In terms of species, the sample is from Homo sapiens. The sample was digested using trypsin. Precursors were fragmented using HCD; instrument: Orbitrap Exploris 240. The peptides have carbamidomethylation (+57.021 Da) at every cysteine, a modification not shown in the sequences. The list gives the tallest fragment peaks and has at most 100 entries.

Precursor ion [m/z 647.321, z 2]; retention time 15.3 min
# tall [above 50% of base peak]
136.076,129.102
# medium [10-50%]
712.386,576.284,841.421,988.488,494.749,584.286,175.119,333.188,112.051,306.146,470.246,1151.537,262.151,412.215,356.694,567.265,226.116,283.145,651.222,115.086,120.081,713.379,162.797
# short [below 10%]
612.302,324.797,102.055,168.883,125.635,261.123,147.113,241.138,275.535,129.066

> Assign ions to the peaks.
[(175.119, "y1"), (333.188, "y3"), (470.246, "y4"), (584.286, "y5"), (712.386, "y6"), (356.694, "y6++"), (841.421, "y7"), (988.488, "y8"), (494.749, "y8++"), (1151.537, "y9"), (576.284, "y9++"), (306.146, "b3"), (567.265, "y5-NH3"), (412.215, "y7-H2O++"), (115.086, "a2"), (102.055, "E immonium"), (120.081, "F immonium"), (136.076, "Y immonium")]

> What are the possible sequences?
AAYFEKNHGTR - 99%